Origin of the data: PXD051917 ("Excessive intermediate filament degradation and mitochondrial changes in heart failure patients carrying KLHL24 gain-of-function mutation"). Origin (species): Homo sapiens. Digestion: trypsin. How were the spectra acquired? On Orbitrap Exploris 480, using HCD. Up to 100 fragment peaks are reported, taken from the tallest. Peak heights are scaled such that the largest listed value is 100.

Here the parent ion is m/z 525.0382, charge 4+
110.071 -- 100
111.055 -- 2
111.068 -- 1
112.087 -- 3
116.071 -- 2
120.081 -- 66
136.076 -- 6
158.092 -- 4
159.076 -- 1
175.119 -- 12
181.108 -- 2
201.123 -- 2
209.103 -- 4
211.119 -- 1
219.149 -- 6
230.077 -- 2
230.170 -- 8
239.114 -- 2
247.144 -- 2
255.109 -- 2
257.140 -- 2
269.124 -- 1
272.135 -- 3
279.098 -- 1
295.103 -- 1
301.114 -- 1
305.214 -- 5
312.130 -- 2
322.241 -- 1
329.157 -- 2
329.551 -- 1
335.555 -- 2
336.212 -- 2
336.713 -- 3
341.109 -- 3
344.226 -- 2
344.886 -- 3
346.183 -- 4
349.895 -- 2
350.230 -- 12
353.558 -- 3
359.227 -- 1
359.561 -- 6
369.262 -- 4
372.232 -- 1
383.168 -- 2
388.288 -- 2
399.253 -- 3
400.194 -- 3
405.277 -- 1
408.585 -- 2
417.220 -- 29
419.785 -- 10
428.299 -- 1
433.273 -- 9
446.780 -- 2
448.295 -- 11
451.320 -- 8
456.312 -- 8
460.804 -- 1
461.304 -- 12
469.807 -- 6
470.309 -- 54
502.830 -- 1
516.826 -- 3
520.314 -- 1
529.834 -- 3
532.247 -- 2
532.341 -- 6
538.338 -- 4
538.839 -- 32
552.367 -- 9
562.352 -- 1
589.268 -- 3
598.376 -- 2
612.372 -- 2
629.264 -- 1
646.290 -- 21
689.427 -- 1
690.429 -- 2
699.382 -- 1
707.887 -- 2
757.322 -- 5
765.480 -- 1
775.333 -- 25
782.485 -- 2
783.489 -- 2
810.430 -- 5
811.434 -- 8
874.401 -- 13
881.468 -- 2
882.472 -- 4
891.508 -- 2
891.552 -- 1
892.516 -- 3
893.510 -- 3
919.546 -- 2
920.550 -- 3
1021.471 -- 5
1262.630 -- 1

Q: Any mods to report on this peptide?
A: Yes. Mods: a TMTpro tag on the N-terminus and a TMTpro tag on K1.

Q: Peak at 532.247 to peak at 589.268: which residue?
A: A difference of 57.021 is observed; it matches glycine (G), residue mass 57.021.

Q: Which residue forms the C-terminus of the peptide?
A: R, arginine.

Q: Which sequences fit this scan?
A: [+304.2071]-K[+304.2071]TTHFVEGGDAGNR (0.99)

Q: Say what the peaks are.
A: 110.071 is H immonium, 112.087 is R-NH3 immonium, 120.081 is F immonium, 158.092 is y1-NH3, 175.119 is y1, 211.119 is TH-CO internal, 219.149 is FV-CO internal, 230.077 is GGD internal, 239.114 is TH internal, 247.144 is FV internal, 272.135 is y2-NH3, 301.114 is GGDA internal, 305.214 is tag ion, 329.157 is y3-NH3, 346.183 is y3, 359.561 is b4^3, 369.262 is b1^2, 400.194 is y4-NH3, 408.585 is b5^3, 417.220 is y4, 419.785 is b2^2, 461.304 is b3-H2O^2, 470.309 is b3^2, 529.834 is b4-H2O^2, 532.247 is y5, 538.839 is b4^2, 589.268 is y6, 612.372 is b5^2, 629.264 is y7-NH3, 646.290 is y7, 757.322 is y8-H2O, 775.333 is y8, 874.401 is y9, 1021.471 is y10